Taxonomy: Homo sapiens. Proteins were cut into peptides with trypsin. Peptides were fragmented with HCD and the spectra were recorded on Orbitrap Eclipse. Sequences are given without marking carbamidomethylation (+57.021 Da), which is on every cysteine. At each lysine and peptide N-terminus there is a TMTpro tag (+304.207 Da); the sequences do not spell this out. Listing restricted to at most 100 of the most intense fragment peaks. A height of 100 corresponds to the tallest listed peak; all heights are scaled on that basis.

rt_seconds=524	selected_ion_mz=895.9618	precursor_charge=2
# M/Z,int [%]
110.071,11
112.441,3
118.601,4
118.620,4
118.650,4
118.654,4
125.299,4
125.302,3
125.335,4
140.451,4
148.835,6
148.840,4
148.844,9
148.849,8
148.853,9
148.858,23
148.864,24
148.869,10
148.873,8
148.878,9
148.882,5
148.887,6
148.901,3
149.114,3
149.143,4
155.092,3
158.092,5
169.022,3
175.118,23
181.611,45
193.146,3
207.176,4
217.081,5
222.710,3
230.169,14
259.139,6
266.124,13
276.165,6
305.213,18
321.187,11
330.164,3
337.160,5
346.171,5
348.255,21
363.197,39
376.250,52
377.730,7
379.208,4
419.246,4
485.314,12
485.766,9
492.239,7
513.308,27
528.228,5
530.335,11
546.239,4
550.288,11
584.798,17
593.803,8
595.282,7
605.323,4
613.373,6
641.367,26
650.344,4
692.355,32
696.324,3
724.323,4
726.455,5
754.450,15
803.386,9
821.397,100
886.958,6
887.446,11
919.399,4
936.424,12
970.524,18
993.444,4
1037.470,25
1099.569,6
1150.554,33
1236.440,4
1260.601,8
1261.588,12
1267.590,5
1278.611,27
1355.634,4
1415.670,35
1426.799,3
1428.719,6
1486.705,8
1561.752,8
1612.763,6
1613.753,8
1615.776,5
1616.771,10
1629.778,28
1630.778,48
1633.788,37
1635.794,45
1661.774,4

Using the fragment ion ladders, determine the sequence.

The neutral mass of the precursor (m/z 895.9618, 2+) is 1789.909 Da.

In the y series, reading runs from the C-terminus and begins at water plus a proton (19.018):
y1 175.118: +156.100 = R
y2 276.165: +101.047 = T
y3 363.197: +87.032 = S
y4 492.239: +129.042 = E
y5 605.323: +113.084 = L/I
y6 692.355: +87.032 = S
y7 821.397: +129.042 = E
y8 936.424: +115.027 = D
y9 1037.470: +101.046 = T
y10 1150.554: +113.084 = L/I
y11 1278.611: +128.057 = Q
y12 1415.670: +137.059 = H
Delta (MH+ - last y): 375.25 = A with the terminal +304.21

We read the b series from the N-terminus, starting from a proton (1.007):
b1 376.250: +375.243 = A with the terminal +304.21
b2 513.308: +137.058 = H
b3 641.367: +128.059 = Q
b4 754.450: +113.083 = L/I
b6 970.524: +216.074 = tentatively D + T, or E + S, order unknown
b7 1099.569: +129.045 = E
b 1428.719: +329.150 = an unread stretch
What is left from the last b ion to MH+ less water: 344.19 = an unread stretch

So the match is AHQITDESLESTR, and its mass works out to 1789.913 Da. Note that the steps do not separate L from I.

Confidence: almost certain
Identified fragments:
175.118 → y1 +R
276.165 → y2 +T
363.197 → y3 +S
492.239 → y4 +E
605.323 → y5 +L
692.355 → y6 +S
821.397 → y7 +E
936.424 → y8 +D
1037.470 → y9 +T
1150.554 → y10 +I
1278.611 → y11 +Q
1415.670 → y12 +H
376.250 → b1 +A
513.308 → b2 +H
641.367 → b3 +Q
754.450 → b4 +I
970.524 → b6 +TD
485.766 → b6^2+
1099.569 → b7 +E
550.288 → b7^2+
593.803 → b8^2+ +S
650.344 → b9^2+ +L
1428.719 → b10 +E
158.092 → y1-NH3
259.139 → y2-NH3
346.171 → y3-NH3
803.386 → y7-H2O
919.399 → y8-NH3
1260.601 → y11-H2O
1261.588 → y11-NH3
584.798 → b8-H2O^2+
348.255 → a1
485.314 → a2
613.373 → a3
726.455 → a4
886.958 → parent-H2O^2+
887.446 → parent-NH3^2+
217.081 → internal TD
266.124 → internal HQ
330.164 → internal ITD
379.208 → internal HQI
110.071 → H immonium
305.213 → cleaved tag